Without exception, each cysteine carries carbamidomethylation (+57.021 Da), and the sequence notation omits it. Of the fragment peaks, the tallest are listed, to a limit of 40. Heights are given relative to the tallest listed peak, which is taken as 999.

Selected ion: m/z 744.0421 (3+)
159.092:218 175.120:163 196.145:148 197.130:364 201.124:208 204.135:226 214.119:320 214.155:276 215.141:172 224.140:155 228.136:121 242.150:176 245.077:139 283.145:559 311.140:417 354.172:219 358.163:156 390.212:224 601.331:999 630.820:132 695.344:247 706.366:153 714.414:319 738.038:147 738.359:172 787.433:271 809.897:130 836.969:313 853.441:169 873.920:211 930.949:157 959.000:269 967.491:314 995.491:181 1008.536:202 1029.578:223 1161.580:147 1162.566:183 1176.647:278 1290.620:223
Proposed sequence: QIEIEDIVEGHNFSETLTR
Confidence: 99%
Modifications: none
Chemical formula: C96H152N26O35
Error: +5.9 ppm
Measured neutral mass: 2229.104 Da
Specificity: one end was not made by the enzyme
Interpreted peaks: [(175.120, "y1"), (214.155, "a2"), (224.140, "b2-H2O"), (242.150, "b2"), (354.172, "b3-NH3"), (358.163, "int. IED"), (601.331, "y5-H2O"), (695.344, "y12 2+"), (706.366, "y6"), (738.038, "p-H2O 3+"), (738.359, "p-NH3 3+"), (853.441, "y7"), (873.920, "y15 2+"), (967.491, "y8"), (1161.580, "y10"), (1290.620, "y11")]

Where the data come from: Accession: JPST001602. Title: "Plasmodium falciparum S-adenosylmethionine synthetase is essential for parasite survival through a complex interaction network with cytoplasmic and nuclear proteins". Experimental condition: organism: Plasmodium falciparum; strain: NF54; extract: streptavidin pull-down of biotinylated proteins; method: nanoLC-MS/MS Orbitrap Exploris 480 DDA positive mode. The sample was digested using trypsin. The method of fragmentation was HCD.